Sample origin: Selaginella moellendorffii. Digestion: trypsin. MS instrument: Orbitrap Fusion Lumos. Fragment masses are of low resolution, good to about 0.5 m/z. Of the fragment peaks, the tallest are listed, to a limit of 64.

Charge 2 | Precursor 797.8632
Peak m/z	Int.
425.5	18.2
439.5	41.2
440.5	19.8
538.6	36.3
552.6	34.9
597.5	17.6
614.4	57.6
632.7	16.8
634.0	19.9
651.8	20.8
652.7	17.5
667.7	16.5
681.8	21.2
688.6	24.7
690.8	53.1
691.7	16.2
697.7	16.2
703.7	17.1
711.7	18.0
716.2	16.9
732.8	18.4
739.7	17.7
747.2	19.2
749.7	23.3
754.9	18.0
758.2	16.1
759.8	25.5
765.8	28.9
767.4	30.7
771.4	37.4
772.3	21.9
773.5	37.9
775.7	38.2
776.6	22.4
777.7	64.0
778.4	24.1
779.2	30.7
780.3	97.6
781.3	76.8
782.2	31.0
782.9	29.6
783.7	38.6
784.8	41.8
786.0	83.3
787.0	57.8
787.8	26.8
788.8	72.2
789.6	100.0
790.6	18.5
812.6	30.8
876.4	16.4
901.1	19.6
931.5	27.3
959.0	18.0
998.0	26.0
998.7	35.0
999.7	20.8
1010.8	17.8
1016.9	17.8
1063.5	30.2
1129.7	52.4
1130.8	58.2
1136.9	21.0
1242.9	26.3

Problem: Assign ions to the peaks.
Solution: {"711.7": "y6", "812.6": "y7", "998.7": "y8", "1129.7": "y9", "1242.9": "y10", "690.8": "y11 2+", "597.5": "b5", "783.7": "b6", "788.8": "prec-H2O 2+", "999.7": "y8 isotope"}

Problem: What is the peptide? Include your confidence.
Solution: TNHIMWTMGNDFK
ID confidence: fairly confident
Alternative assignments: -

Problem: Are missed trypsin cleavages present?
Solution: There are none.

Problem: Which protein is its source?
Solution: Alpha-mannosidase (SELMODRAFT_266756, D8QZD8), residues 281 to 293; the same sequence is also encoded elsewhere (other genes: 1).